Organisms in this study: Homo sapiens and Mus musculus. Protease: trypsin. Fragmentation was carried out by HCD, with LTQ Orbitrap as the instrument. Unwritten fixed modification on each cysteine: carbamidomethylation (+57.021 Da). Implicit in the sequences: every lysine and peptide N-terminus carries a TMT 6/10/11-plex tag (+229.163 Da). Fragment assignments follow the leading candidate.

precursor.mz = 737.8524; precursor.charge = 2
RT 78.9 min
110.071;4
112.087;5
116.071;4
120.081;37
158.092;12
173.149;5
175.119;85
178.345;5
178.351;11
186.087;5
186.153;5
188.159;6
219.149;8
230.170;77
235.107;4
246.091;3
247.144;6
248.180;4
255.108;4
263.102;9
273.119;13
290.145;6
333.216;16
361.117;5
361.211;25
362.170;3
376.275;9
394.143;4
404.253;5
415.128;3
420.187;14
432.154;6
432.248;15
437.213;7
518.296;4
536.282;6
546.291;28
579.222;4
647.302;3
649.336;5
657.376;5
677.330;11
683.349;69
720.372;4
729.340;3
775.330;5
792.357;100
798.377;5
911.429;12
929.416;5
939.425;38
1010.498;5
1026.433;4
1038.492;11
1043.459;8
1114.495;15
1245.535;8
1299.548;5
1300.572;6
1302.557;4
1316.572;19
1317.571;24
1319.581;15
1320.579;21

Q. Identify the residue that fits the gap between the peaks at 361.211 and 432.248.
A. The residue matching the gap of 71.037 is alanine (A), residue mass 71.037.

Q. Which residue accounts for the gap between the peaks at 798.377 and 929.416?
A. Between the peaks lies a gap of 131.039, matching methionine (M), for which the residue mass is 131.040.

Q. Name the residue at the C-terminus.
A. The residue is arginine (R).

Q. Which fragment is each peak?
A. 112.087 [imm. R-NH3], 120.081 [imm. F], 158.092 [y1-NH3], 175.119 [y1], 186.087 [int AN], 219.149 [int FV-CO], 230.170 [cleaved tag], 235.107 [int DF-CO], 246.091 [int NM], 247.144 [int FV], 263.102 [int DF], 273.119 [y2-NH3], 290.145 [y2], 333.216 [a1], 361.117 [int NMD], 361.211 [b1], 362.170 [int DFV], 394.143 [int MDF], 404.253 [a2], 420.187 [y3-NH3], 432.154 [int ANMD], 432.248 [b2], 437.213 [y3], 518.296 [a3], 536.282 [y4], 546.291 [b3], 649.336 [a4], 677.330 [b4], 683.349 [y5], 729.340 [p-NH3²⁺], 775.330 [b5-NH3], 792.357 [b5], 798.377 [y6], 911.429 [a6], 929.416 [y7], 939.425 [b6], 1010.498 [a7], 1026.433 [y8-NH3], 1038.492 [b7], 1043.459 [y8], 1114.495 [y9]

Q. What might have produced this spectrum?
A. MANMDFVFDR
Conf.: 0.99